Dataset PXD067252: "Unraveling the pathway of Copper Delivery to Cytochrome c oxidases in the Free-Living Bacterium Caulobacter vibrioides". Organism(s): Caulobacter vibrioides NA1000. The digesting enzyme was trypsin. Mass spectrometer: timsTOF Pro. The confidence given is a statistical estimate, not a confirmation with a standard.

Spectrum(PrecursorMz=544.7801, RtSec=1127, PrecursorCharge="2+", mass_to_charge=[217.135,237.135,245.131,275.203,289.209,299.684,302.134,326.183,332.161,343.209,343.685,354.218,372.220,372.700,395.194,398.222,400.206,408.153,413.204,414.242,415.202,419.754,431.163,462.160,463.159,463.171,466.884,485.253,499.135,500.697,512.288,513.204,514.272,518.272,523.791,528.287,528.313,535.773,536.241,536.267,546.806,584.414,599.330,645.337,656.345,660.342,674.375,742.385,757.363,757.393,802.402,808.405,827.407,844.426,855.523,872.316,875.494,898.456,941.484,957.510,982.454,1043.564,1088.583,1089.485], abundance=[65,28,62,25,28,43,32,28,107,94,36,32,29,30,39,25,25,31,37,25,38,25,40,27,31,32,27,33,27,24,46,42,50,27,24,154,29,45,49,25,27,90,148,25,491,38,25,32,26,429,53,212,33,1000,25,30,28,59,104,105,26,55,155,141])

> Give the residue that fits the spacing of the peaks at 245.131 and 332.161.
Observed difference: 87.030. Matching residue: serine (S). Residue mass: 87.032.

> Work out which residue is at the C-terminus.
Arginine, written R.

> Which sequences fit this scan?
MLSTGANAPAR
Match confidence: 99%
Alternative assignments: none found

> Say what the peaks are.
343.209 is y_3; 414.242 is y_4; 528.287 is y_5; 599.330 is y_6; 656.345 is y_7; 757.393 is y_8; 844.426 is y_9; 957.510 is y_10; 245.131 is b_2; 332.161 is b_3; 326.183 is y_3-NH3; 415.202 is b_4-H2O; 217.135 is a_2; 535.773 is precursor-H2O^2; 536.267 is precursor-NH3^2

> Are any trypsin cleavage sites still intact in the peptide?
Missed cleavages: none.

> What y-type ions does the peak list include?
y3, y4, y5, y6, y7, y8, y9 and y10.

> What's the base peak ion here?
The ion y_9 gives the peak at m/z 844.426; it corresponds to the last 9 residues (STGANAPAR), charge 1+.